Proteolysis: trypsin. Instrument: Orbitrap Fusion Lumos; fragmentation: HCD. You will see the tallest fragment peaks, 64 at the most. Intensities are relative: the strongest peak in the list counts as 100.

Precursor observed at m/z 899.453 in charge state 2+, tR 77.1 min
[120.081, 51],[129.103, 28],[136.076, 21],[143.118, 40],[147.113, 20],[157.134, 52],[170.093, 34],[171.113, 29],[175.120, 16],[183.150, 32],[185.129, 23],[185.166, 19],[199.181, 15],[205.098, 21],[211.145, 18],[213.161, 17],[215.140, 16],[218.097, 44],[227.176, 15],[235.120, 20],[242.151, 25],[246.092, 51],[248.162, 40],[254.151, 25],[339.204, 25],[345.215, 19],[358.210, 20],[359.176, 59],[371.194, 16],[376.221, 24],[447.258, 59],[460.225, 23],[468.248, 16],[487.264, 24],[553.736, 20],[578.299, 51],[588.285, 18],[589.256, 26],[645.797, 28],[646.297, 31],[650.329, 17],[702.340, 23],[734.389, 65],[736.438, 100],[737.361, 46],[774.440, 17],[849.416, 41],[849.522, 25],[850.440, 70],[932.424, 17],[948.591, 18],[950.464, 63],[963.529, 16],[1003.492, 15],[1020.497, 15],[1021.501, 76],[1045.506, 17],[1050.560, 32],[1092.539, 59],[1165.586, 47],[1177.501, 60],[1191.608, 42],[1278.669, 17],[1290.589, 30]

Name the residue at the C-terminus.
R, that is, arginine.

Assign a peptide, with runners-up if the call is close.
FGLSDLDSIISYGASPR (99%)

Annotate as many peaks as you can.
{"imm(F)": 120.081, "imm(Y)": 136.076, "y1": 175.120, "b2": 205.098, "y5": 487.264, "y6": 650.329, "y7": 737.361, "y8": 850.440, "y9": 963.529, "y10": 1050.560, "y11": 1165.586, "y12": 1278.669}

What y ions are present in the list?
y1, y5, y6, y7, y8, y9, y10, y11 and y12.

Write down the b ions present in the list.
b2.

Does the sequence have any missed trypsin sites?
It has none.